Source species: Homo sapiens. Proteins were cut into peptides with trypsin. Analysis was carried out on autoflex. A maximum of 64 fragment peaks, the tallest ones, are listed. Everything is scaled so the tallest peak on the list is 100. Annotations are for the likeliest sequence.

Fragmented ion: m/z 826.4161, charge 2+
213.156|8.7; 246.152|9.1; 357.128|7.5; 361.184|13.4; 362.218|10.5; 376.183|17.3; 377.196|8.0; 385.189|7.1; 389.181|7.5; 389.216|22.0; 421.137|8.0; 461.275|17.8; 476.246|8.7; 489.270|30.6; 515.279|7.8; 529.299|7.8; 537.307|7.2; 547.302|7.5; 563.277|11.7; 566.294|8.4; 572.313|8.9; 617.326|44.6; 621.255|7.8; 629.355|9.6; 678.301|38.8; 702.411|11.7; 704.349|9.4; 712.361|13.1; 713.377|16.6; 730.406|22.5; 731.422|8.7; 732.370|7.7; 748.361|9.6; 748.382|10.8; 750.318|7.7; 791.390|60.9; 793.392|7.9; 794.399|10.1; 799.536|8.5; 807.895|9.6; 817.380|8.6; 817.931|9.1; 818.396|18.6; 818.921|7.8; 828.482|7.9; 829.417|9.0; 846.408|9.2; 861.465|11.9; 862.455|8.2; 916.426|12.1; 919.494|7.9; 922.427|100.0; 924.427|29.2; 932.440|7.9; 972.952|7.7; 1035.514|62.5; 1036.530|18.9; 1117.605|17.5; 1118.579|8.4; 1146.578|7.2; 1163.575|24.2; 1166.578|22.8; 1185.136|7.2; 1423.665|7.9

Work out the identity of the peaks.
376.183 = b3+, 389.216 = internal FLQ, 461.275 = a4+, 476.246 = y4+, 489.270 = b4+, 563.277 = y5+, 617.326 = b5+, 678.301 = y6+, 712.361 = y12++, 713.377 = b6-NH3+, 730.406 = b6+, 791.390 = y7+, 861.465 = b7+, 922.427 = y8+, 1035.514 = y9+, 1163.575 = y10+

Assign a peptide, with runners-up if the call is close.
LDFLQLMIDSQNSK
Confidence in the match: confident

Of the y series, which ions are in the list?
y4, y5, y6, y7, y8, y9, y10 and y12.